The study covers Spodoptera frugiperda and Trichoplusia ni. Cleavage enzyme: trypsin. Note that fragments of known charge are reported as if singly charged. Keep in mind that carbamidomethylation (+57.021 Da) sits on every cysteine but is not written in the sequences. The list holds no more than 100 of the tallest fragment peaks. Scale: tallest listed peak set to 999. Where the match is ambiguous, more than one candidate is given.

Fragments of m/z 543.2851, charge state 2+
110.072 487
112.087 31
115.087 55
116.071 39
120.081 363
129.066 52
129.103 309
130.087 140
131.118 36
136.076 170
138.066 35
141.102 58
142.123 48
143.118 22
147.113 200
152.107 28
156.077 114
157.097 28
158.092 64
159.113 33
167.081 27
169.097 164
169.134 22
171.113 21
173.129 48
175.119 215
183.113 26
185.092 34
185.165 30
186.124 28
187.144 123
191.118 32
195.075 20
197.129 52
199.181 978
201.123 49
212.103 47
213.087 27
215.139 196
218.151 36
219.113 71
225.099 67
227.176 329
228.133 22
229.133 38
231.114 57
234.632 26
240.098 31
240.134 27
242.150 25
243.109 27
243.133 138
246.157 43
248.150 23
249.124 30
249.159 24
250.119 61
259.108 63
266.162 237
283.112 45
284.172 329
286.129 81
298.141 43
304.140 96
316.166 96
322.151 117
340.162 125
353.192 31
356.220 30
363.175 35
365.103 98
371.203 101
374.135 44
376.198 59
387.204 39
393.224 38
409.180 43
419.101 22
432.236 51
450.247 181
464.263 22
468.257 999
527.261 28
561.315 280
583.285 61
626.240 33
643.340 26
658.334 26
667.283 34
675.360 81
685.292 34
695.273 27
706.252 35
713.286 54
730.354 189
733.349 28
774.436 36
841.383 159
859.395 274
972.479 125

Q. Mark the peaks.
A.
147.113: y_1 +K
284.172: y_2 +H
371.203: y_3 +S
468.257: y_4 +P
234.632: y_4^2
583.285: y_5 +D
730.354: y_6 +F
859.395: y_7 +E
972.479: y_8 +L
227.176: b_2 +IL
356.220: b_3 +E
129.103: y_1-H2O
130.087: y_1-NH3
266.162: y_2-H2O
353.192: y_3-H2O
450.247: y_4-H2O
841.383: y_7-H2O
199.181: a_2
157.097: int PS-CO
167.081: int PS-H2O
185.092: int PS
213.087: int DP
215.139: int LE-CO
225.099: int SH
243.133: int LE
304.140: int PSH-H2O
322.151: int PSH
110.072: immonium H
120.081: immonium F

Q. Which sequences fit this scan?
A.
1. ILEFDPSHK (confident)

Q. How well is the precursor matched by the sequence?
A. Calculated m/z 543.2849 implies an error of +0.3 ppm.